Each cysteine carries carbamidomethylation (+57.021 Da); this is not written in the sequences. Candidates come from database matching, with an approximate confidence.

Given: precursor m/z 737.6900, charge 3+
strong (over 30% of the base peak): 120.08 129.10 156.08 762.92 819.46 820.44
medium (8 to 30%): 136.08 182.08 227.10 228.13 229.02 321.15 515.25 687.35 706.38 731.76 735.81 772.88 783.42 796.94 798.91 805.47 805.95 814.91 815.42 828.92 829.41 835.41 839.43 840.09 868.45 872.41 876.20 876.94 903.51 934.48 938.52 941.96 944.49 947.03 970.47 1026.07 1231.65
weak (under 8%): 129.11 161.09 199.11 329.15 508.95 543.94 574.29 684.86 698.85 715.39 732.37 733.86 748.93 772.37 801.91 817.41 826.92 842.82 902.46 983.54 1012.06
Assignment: KCLDAVVSTRHEM(ox)LPEFY
Match probability: 90%
Not ruled out: none in contention
PTMs: oxidation on M13
Calculated mass: 2210.0500 Da
Matched intensity: 16%
Bonds covered: 6 of 17
From protein: Cullin-associated NEDD8-dissociated protein 1 (CAND1, Q86VP6)
Order not fixed by the main ion series: K1-V6, V7-E12, P15-E16
Peaks accounted for:
mz,ion
120.08,F immonium
136.08,Y immonium
687.35,b6
828.92,b14 2+
941.96,b16 2+
182.08,y1
772.88,b13 2+ isotope
129.11,R immonium
329.15,y2
772.37,b13 2+
698.85,b12 2+

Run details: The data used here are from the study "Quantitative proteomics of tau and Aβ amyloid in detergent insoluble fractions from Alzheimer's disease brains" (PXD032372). Organism: Homo sapiens. Digestion protease: Lys-N. Fragmentation: HCD; instrument: Orbitrap Eclipse.